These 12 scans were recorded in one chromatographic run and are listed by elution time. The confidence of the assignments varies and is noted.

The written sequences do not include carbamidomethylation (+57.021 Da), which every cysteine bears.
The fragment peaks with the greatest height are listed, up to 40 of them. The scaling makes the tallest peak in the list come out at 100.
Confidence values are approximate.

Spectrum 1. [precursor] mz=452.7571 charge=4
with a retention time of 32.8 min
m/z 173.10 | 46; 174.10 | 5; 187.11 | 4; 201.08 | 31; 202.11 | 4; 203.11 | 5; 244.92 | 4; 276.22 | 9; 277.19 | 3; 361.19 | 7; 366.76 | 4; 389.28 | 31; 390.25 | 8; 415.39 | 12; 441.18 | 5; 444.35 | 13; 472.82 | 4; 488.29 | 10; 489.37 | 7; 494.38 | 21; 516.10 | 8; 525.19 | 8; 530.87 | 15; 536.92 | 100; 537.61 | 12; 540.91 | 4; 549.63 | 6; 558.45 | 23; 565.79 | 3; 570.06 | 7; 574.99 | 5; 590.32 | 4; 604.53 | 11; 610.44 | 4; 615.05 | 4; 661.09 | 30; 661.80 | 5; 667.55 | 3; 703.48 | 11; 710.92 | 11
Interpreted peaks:
y2: 276.22
y3: 389.28
y4: 488.29
y11^2: 615.05
y14^3: 536.92
b2: 201.08
b9^2: 525.19
b11^2: 604.53
b12^2: 661.09
a2: 173.10
y3+i: 390.25
Hits:
* TVLEHTDRPSALVLTR 99%
Elemental formula: C78H134N24O25
Precursor mass error: +2.3 ppm
Backbone bonds with an ion: 7 of 15
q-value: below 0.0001

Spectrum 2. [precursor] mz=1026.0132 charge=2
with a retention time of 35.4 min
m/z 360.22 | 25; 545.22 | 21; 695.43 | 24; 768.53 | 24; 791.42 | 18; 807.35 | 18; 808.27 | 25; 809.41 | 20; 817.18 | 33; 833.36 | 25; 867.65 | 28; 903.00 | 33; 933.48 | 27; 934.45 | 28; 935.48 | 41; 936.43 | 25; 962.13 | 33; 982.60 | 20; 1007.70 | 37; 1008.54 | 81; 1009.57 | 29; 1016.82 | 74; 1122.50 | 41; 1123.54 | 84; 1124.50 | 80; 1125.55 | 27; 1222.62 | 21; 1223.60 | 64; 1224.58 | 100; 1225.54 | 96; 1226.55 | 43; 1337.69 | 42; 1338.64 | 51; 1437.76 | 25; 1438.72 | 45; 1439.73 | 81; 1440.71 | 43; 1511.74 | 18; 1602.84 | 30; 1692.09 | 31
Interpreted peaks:
y3: 360.22
y9: 982.60
y15^2: 817.18
y16^2: 867.65
b14: 1439.73
y7 or y14^2: 768.53
p-H2O^2: 1016.82
b14+i: 1440.71
Hits:
* SMVTPDMIGHTIGVHDGRK 90%
Elemental formula: C86H143N27O27S2
Precursor mass error: +1.5 ppm
Backbone bonds with an ion: 5 of 18
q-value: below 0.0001
Protein match: Small ribosomal subunit protein uS19 (rpsS, U1GDL4)
Position in protein: 38-56

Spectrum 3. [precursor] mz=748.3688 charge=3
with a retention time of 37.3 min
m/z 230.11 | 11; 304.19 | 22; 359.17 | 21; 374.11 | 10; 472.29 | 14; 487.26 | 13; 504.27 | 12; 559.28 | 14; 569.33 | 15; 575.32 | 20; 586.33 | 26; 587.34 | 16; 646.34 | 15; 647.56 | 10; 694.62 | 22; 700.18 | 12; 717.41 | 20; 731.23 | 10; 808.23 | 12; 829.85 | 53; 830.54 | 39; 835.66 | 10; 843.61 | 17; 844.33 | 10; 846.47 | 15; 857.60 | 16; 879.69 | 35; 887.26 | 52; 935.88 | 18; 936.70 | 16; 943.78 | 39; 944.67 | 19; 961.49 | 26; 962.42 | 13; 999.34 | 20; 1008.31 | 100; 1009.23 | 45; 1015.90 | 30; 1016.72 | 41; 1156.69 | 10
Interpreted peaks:
y9: 835.66
y18^2: 829.85
y20^2: 935.88
y21^2: 1015.90
b3: 374.11
b4: 487.26
b5: 586.33
b8: 857.60
b5-NH3: 569.33
Hits:
* NVCLVPSSAHGTNAASAALAGM[+15.9949]K 90%
Elemental formula: C92H155N29O32S2
Precursor mass error: +0.5 ppm
Backbone bonds with an ion: 6 of 22
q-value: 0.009

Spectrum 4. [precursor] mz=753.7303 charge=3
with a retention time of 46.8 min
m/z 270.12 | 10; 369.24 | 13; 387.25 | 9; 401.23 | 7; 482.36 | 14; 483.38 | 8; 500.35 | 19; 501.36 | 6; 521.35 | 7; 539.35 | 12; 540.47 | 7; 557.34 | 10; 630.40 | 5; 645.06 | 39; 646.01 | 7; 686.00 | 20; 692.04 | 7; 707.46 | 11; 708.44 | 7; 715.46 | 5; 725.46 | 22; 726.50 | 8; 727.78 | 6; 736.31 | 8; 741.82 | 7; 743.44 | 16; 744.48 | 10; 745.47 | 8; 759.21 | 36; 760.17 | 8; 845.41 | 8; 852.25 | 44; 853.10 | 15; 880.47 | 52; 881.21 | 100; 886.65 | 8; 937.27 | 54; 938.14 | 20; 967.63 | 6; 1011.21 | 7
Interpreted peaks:
y13^2: 645.06
y15^2: 759.21
y16^2: 852.25
y17^2: 880.47
y18^2: 937.27
y20^3: 692.04
b4: 387.25
b5: 500.35
b6: 557.34
b7: 743.44
b3-H2O: 270.12
b4-H2O: 369.24
b5-H2O: 482.36
b6-H2O: 539.35
b7-H2O: 725.46
b5+i: 501.36
b7-H2O+i: 726.50
b7+i: 744.48
Hits:
* VSTVIGWPMPHLQGSASVHGAK 60%
* anything else 40%

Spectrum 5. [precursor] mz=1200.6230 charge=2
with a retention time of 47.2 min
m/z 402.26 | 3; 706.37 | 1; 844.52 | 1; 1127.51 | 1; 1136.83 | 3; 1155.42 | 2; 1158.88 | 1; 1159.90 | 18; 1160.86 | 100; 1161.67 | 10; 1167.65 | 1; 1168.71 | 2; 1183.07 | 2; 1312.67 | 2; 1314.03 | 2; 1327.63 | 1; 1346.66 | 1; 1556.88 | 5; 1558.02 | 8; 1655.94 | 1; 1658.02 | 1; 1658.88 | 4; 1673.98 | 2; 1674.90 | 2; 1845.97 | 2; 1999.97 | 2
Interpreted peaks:
y3: 402.26
y13: 1556.88
y20^2: 1136.83
b8: 844.52
b11: 1167.65
b15: 1673.98
b15-H2O: 1655.94
b15+i: 1674.90
Hits:
* KIIEAGMTPIICCGEPLDVRK 90%
Elemental formula: C103H178N28O31S3
Precursor mass error: -2.5 ppm
Backbone bonds with an ion: 5 of 20
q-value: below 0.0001
Protein match: Triosephosphate isomerase (tpiA, U1GGV1)
Position in protein: 122-142

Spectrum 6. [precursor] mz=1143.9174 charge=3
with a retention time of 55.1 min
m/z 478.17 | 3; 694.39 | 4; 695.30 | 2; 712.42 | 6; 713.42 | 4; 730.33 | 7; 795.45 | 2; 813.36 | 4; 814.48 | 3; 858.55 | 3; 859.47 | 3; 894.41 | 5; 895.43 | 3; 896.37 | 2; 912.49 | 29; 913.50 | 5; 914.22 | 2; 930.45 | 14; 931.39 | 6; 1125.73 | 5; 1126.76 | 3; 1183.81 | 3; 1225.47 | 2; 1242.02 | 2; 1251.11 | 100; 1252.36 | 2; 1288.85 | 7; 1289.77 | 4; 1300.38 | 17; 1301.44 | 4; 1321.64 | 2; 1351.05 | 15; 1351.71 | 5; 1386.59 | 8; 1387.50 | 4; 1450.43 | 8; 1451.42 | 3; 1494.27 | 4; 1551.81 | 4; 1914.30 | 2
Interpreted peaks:
y7: 858.55
y10: 1183.81
y21^2: 1251.11
y22^2: 1300.38
y24^2: 1386.59
y25^2: 1450.43
b10: 930.45
b9-H2O: 813.36
b10-H2O: 912.49
y23^2 or b25^2: 1351.05
b10+i: 931.39
Hits:
* AEGADSQATVPQTTQYVYQAHPLDKIEIISR 90%
Elemental formula: C150H237N41O51
Precursor mass error: +2.7 ppm
Backbone bonds with an ion: 6 of 30
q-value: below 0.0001
Protein match: RNA helicase (H641_02252, U1FE28)
Position in protein: 184-214

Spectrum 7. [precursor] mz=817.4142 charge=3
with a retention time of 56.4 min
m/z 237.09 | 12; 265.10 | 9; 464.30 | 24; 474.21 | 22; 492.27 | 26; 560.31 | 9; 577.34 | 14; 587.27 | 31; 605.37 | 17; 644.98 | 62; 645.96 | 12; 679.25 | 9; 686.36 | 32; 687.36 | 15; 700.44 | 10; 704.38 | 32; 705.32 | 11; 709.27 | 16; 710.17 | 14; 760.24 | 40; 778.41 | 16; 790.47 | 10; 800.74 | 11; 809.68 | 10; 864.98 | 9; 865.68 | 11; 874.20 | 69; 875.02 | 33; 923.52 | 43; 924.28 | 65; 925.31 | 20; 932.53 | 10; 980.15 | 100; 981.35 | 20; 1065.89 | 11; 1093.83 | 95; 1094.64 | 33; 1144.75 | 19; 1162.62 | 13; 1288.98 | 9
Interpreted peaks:
y6: 778.41
y12^2: 644.98
y13^2: 709.27
y14^2: 760.24
y15^2: 809.68
y16^2: 874.20
y17^2: 923.52
y18^2: 980.15
y21^2: 1093.83
b2: 265.10
b5: 492.27
b6: 605.37
b7: 704.38
b9: 932.53
b11: 1162.62
b13^2: 679.25
y13-H2O^2: 700.44
y16-H2O^2: 864.98
b5-H2O: 474.21
b7-H2O: 686.36
a2: 237.09
a5: 464.30
b6-H2O or y11-H2O^2: 587.27
b7-H2O+i: 687.36
b7+i: 705.32
Hits:
* YTGGILVEVTEPPAGGMPYKQDK 90%
Elemental formula: C110H172N26O35S
Precursor mass error: +0.3 ppm
Backbone bonds with an ion: 10 of 22
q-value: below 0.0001
Protein match: Methylmalonyl-CoA epimerase (H641_01898, U1FEA6)
Position in protein: 132-154

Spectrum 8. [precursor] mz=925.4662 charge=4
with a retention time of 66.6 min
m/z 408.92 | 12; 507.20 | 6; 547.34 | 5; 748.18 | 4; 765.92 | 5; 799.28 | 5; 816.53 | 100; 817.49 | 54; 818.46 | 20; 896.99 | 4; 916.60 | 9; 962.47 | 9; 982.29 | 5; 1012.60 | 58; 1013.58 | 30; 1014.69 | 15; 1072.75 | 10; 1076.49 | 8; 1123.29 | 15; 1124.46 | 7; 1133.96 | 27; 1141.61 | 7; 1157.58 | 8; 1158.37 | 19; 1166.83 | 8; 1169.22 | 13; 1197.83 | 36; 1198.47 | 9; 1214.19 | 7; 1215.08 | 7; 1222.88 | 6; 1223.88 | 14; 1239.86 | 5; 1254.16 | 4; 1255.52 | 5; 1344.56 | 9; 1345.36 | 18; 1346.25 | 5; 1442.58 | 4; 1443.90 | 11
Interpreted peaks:
y8: 816.53
y8^2: 408.92
y10: 1012.60
y12: 1255.52
y22^2: 1169.22
y23^2: 1197.83
y24^2: 1254.16
b23^2: 1222.88
b27^2: 1442.58
b25^2 or b13-H2O: 1344.56
y8+i: 817.49
y10+i: 1013.58
Hits:
* TVLDTALLHEVIGGHDPMDQTSIDQPVPATTEAAR 90%
Elemental formula: C158H256N44O56S
Precursor mass error: +2.7 ppm
Backbone bonds with an ion: 6 of 34
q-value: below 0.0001

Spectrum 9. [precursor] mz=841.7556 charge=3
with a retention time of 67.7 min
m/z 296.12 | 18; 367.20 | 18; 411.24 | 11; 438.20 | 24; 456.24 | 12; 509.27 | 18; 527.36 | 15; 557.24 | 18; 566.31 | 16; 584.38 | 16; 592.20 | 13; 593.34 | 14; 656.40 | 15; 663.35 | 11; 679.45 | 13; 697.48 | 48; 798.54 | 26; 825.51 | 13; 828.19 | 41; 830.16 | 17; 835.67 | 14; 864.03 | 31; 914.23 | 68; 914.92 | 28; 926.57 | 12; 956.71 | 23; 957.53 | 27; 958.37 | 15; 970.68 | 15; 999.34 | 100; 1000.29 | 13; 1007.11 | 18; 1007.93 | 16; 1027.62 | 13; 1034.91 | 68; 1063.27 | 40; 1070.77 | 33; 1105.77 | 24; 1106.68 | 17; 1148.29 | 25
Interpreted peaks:
y11^2: 656.40
y14^2: 828.19
y16^2: 914.23
y17^2: 970.68
y18^2: 999.34
y19^2: 1034.91
y21^2: 1105.77
b5: 456.24
b6: 527.36
b7: 584.38
b8: 697.48
b9: 798.54
b4-H2O: 367.20
b6-H2O: 509.27
b7-H2O: 566.31
b8-H2O: 679.45
Hits:
* EAIAAAGITADDLDVFIPHQANDR 90%
Elemental formula: C109H171N31O38
Precursor mass error: +1.9 ppm
Backbone bonds with an ion: 8 of 23
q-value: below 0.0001

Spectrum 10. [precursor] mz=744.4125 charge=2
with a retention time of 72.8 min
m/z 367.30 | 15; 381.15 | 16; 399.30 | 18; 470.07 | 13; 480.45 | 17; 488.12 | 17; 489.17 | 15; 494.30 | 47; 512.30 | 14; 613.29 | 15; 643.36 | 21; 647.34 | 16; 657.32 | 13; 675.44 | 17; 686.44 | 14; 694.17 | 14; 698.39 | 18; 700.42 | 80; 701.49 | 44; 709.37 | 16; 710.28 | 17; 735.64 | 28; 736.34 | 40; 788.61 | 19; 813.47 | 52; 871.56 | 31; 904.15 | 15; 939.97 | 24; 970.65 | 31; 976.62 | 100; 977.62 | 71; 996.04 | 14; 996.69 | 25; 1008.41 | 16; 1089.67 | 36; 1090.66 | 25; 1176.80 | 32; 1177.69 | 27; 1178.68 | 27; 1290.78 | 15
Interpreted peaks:
y3: 367.30
y4: 480.45
y5: 643.36
y6: 700.42
y7: 813.47
y8: 976.62
y9: 1089.67
y10: 1176.80
y12^2: 694.17
b4: 399.30
b5: 512.30
b6: 675.44
b7: 788.61
b5-H2O: 494.30
p-H2O^2: 735.64
p-NH3^2: 736.34
y6+i: 701.49
y8+i: 977.62
y9+i: 1090.66
y10+i: 1177.69
Hits:
* TPLSIYLGYLGYK 99%
Elemental formula: C73H110N14O19
Precursor mass error: +2.2 ppm
Backbone bonds with an ion: 9 of 12
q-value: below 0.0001

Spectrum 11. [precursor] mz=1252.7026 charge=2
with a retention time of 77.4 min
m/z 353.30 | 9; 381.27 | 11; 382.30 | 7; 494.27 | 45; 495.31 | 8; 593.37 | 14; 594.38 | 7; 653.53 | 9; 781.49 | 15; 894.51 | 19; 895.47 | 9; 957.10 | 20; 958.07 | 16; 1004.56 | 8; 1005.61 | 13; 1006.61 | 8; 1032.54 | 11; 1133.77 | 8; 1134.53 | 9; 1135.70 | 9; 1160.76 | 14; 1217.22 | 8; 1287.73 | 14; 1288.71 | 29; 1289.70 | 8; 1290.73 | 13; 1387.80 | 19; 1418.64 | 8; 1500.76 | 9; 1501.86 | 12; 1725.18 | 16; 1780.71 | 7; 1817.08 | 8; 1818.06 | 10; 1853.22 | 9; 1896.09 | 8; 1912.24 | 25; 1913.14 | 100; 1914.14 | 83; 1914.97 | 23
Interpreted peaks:
y5: 653.53
y6: 781.49
y7: 894.51
y10: 1287.73
y16: 1912.24
b4: 381.27
b5: 494.27
b6: 593.37
b10: 1005.61
a4: 353.30
b5+i: 495.31
y7+i: 895.47
b10+i: 1006.61
Hits:
* [-17.0265]-QVAVLVPTTLLVQQHLQTFTER 90%
Elemental formula: C114H186N30O33
Precursor mass error: +4.3 ppm
Backbone bonds with an ion: 8 of 21
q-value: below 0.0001

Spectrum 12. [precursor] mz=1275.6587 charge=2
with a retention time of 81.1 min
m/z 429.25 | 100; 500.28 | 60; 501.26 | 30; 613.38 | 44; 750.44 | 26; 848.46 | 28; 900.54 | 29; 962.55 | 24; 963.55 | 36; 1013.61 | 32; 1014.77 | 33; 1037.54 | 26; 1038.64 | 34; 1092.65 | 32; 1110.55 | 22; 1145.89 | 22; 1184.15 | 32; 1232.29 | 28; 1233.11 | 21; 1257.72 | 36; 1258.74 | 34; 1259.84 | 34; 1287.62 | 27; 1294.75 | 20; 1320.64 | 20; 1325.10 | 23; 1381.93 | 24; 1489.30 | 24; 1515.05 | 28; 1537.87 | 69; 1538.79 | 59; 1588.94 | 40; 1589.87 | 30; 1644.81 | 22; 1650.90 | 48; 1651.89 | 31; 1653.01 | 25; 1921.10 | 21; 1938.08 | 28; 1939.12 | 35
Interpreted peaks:
y4: 429.25
y5: 500.28
y6: 613.38
y9: 900.54
y10: 1013.61
b9: 1037.54
b11: 1294.75
b14: 1537.87
b15: 1650.90
b18: 1938.08
b18-NH3: 1921.10
b14+i: 1538.79
b15+i: 1651.89
b18+i: 1939.12
Hits:
* MLQGHELLDWASGVITSVIAPQQG 90%
Elemental formula: C113H180N30O35S
Precursor mass error: +3.2 ppm
Backbone bonds with an ion: 7 of 23
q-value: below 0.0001

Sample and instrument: Organism of origin: Cutibacterium granulosum DSM 20700. The peptides come from proteins digested with trypsin. Note that the data were acquired on Orbitrap Fusion Lumos with CID fragmentation. Fragment m/z values are accurate only to about 0.5.